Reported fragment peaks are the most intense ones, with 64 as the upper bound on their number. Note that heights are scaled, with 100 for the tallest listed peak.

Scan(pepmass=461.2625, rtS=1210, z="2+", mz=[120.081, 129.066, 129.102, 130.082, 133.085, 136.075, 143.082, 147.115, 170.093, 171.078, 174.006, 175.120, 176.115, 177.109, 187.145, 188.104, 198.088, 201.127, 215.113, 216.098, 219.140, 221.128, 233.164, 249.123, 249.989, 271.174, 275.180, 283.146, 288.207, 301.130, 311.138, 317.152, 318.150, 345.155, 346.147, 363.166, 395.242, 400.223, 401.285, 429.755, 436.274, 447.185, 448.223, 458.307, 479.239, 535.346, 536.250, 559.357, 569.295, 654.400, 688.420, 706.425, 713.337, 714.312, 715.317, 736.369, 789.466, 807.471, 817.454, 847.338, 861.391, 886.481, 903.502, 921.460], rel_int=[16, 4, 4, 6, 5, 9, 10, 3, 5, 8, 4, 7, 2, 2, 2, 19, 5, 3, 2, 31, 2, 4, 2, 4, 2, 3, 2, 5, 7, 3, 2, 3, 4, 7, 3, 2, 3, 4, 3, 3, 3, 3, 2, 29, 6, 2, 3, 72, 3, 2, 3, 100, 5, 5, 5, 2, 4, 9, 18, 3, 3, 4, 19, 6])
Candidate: NTFTGILR 0.99
Mods: none
Theoretical neutral mass: 920.5080 Da
Precursor error: +2.7 ppm
Share of listed intensity explained: 63%
Backbone bonds with an ion: 7 of 7
Neutral mass: 920.510 Da
Matched peaks: 706.43: y6, 559.36: y5, 216.10: b2, 458.31: y4, 188.10: a2, 120.08: F immonium, 807.47: y7, 175.12: y1, 288.21: y2, 345.16: b3-18, 198.09: b2-18, 249.12: TF internal, 789.47: y7-18, 221.13: TF-28 internal, 346.15: b3-17, 395.24: y7-18^2+, 688.42: y6-18, 401.29: y3, 447.19: b4-17, 271.17: y2-17, 363.17: b3

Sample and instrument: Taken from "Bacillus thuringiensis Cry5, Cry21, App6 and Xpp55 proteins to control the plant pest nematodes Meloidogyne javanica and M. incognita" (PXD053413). In terms of species, the sample is from Bacillus thuringiensis. The protein sample was treated with trypsin for digestion. For these measurements the instrument was TripleTOF 6600.